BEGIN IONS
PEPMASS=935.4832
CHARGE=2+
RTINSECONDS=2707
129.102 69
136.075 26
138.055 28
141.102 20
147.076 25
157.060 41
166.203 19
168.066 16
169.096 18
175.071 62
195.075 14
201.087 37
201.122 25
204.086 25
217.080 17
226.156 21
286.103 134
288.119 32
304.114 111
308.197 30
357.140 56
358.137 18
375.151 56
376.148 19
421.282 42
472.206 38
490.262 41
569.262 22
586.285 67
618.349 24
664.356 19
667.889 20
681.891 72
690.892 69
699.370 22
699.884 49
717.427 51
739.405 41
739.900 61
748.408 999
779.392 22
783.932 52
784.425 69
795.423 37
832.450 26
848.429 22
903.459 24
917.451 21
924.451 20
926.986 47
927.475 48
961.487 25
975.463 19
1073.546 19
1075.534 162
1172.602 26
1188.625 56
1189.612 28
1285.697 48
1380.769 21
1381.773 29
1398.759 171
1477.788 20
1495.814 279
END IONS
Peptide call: SSEAPPLINEDVKRTVD - 0.99
Theoretical neutral mass: 1868.9480 Da
Error: +2.1 ppm
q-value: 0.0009
From protein: Dolichyl-diphosphooligosaccharide--protein glycosyltransferase subunit 1 (RPN1, P04843)
Residues: 25-41
Protein's organism: Homo sapiens
Observed mass: 1868.952 Da
Order not fixed by the main ion series: R14-D17
Labelled peaks:
m/z 141.102: internal AP-CO
m/z 147.076: a2
m/z 157.060: b2-H2O
m/z 169.096: internal AP
m/z 175.071: b2
m/z 201.087: internal EA
m/z 201.122: internal TV
m/z 217.080: internal SE
m/z 286.103: b3-H2O
m/z 288.119: internal SEA
m/z 304.114: b3
m/z 308.197: internal PPL
m/z 357.140: b4-H2O
m/z 375.151: b4
m/z 421.282: internal PPLI
m/z 472.206: b5
m/z 490.262: y4
m/z 569.262: b6
m/z 618.349: y5
m/z 699.884: y12²⁺
m/z 717.427: y6
m/z 739.405: y13-H2O²⁺
m/z 739.900: y13-NH3²⁺
m/z 748.408: y13²⁺
m/z 783.932: y14²⁺
m/z 795.423: b8
m/z 832.450: y7
m/z 961.487: y8
m/z 1075.534: y9
m/z 1188.625: y10
m/z 1380.769: y12-H2O
m/z 1381.773: y12-H2O+i
m/z 1398.759: y12
m/z 1477.788: y13-H2O
m/z 1495.814: y13

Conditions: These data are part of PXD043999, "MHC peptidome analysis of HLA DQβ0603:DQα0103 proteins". In terms of species, the sample is from Homo sapiens. HLA class II DQB1*06:03:DQA1*01:03 proteins were purified from two EBV-transformed B cell lines and their bound peptides were identified by LC-MS/MS. The question is which HLA class I derived peptides are presented, in a line strongly reactive to a patient serum versus a weakly reactive one. Sample details: material: EBV-transformed B cell line, HLA-DQ peptidome. Digestion protocol: none (no protease). Instrument: Q Exactive, HCD.